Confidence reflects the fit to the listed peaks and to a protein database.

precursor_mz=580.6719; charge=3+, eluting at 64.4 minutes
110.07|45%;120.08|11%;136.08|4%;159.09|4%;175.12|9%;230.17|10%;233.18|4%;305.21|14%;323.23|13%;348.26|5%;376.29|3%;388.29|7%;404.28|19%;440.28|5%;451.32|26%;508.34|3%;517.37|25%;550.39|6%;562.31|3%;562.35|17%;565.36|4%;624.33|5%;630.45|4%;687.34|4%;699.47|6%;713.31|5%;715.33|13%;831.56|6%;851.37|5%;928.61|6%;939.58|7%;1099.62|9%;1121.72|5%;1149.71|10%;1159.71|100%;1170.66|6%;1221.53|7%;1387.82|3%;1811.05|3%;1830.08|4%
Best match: (+304.21)-YSC(+57.02)PPPALVK(+304.21) (99%)
Modified residues: a TMTpro tag on the N-terminus, carbamidomethylation on C3 and a TMTpro tag on K10 | Chemical formula: C68[13C]14H132N14[15N]4O20S | Monoisotopic mass: 1738.9937 Da | Explained intensity: 19% | From protein: Centriolar satellite-associated tubulin polyglutamylase complex regulator 1 (Cstpp1, Q5M9F0) | Position in protein: 215-224 | Taxon: Rattus norvegicus | Observed mass: 1738.994 Da | Order not shown by the fragments: Y1-C3, P6-L8
Peaks accounted for: y1+ = 451.32; whole tag = 305.21; b3+ = 715.33; y2+ = 550.39; y6+ = 928.61; y5+ = 831.56; a1+ = 440.28; Imm-Y = 136.08; a3+ = 687.34

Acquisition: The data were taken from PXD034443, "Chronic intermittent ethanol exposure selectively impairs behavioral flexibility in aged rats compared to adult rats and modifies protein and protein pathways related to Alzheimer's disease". Organism(s): Rattus norvegicus. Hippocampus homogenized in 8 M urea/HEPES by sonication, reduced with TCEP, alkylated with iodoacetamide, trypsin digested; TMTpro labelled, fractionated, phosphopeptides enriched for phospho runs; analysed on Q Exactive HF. Experimental condition: material: hippocampus; time: young adult (8 weeks old at start); tmt mix: ethanol gavage and water gavage rats; fraction: 12. Digested with trypsin. Data were collected on Q Exactive HF.